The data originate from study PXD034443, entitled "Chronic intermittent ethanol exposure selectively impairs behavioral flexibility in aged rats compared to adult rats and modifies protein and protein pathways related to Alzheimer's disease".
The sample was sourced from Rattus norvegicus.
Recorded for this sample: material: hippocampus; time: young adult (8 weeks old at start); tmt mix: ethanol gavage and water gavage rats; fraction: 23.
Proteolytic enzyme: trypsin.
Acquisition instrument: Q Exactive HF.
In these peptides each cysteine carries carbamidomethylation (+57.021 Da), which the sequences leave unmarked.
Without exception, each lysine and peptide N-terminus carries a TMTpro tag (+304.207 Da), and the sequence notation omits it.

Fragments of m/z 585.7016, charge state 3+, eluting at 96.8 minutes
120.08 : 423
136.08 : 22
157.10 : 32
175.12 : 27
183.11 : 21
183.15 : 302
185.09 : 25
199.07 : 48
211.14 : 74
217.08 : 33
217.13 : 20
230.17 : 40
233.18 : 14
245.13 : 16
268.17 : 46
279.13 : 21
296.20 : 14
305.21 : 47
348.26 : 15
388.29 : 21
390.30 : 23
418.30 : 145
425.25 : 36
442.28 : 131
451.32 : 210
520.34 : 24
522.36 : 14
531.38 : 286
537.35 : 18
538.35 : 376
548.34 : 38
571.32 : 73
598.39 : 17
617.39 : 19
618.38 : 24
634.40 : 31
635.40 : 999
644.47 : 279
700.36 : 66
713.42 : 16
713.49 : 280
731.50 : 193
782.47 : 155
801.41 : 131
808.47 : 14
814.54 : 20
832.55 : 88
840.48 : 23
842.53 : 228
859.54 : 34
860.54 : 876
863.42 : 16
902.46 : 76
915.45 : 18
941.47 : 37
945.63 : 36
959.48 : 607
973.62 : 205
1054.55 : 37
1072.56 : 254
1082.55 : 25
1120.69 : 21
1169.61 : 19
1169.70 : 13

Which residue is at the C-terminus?
Lysine, symbol K.

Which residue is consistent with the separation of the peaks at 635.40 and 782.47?
They sit 147.07 apart, and that matches phenylalanine (F) (residue mass 147.07).

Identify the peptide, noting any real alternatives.
  LLLSEIFPSK (near certain)

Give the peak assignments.
- 451.32: y1
- 538.35: y2
- 635.40: y3
- 782.47: y4
- 418.30: b1
- 531.38: b2
- 644.47: b3
- 731.50: b4
- 860.54: b5
- 973.62: b6
- 1120.69: b7
- 520.34: y2-H2O
- 617.39: y3-H2O
- 618.38: y3-NH3
- 713.49: b4-H2O
- 842.53: b5-H2O
- 390.30: a1
- 832.55: a5
- 945.63: a6
- 157.10: internal PS-CO
- 185.09: internal PS
- 199.07: internal SE-H2O
- 217.08: internal SE
- 217.13: internal FP-CO
- 245.13: internal FP
- 120.08: F immonium
- 305.21: intact tag